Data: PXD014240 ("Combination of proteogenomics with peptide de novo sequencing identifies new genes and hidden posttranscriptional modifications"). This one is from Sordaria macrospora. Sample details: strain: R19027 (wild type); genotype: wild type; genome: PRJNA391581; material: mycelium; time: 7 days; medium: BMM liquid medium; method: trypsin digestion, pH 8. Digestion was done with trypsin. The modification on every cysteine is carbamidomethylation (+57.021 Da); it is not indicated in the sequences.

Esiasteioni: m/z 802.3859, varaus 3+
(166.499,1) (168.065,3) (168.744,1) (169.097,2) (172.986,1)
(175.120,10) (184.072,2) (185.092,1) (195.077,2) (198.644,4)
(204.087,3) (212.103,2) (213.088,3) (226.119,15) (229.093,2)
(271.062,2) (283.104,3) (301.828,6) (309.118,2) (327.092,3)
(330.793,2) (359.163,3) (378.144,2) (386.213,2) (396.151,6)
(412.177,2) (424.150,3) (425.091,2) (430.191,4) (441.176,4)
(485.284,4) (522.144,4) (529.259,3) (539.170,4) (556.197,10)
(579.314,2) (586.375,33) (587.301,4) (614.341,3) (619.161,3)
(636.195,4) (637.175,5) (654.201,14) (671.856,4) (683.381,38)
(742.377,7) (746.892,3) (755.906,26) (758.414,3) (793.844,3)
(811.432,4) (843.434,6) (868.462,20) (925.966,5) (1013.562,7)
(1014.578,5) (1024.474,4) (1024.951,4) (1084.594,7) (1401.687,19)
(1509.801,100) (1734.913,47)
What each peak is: 175.120 = y1 +R; 485.284 = y4 +PNV; 683.381 = y6 +PT; 1013.562 = y9 +TTK; 1084.594 = y10 +A; 1509.801 = y14; 1734.913 = y16 +PQ; 213.088 = b2 +(-17.03)-QT; 441.176 = b4 +NN; 556.197 = b5 +D; 746.892 = y14-NH3++; 195.077 = b2-H2O; 309.118 = b3-H2O; 424.150 = b4-NH3; 539.170 = b5-NH3; 654.201 = b6-NH3; 185.092 = a2; 169.097 = int. PA; 212.103 = int. PN; 226.119 = int. PQ; 229.093 = int. NN; 430.191 = int. QEAT
ID: (-17.03)-QTNNDDPQPAQEATTKPTPNVR (strong, 90%)
Calculated mass: 2404.1255 Da | Error: +4.3 ppm | Share of listed intensity explained: 57% | Bond coverage: 10 of 21 | Organism: Sordaria macrospora | Stretches of unproven order: Q1-T2, P7-Q8, P9-E12, T14-K16, P17-T18, P19-V21